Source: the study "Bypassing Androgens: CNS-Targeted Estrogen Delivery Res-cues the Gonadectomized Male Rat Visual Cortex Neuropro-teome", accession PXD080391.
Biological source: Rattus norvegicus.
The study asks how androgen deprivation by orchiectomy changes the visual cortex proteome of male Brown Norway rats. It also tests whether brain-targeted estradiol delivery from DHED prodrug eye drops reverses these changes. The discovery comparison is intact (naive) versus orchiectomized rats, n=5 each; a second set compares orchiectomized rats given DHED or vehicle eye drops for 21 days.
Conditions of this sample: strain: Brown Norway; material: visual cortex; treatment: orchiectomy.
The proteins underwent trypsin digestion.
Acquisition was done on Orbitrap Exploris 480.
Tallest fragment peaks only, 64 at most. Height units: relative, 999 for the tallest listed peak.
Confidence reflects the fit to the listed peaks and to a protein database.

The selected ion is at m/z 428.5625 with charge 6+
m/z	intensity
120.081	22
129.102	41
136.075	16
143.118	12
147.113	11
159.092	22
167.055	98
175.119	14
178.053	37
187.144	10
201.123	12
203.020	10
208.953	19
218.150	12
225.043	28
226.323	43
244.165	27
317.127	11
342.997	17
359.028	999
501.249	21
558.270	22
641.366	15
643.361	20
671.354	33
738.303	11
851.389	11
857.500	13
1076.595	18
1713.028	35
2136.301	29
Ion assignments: y1 +R = 175.119, y9 = 1076.595, b7 = 738.303, b8 +L = 851.389, y7-NH3 = 857.500
What it could be:
1. AADHVEDLPGALSTLSDLHAHKLR, uncertain
Measured neutral mass: 2565.331 Da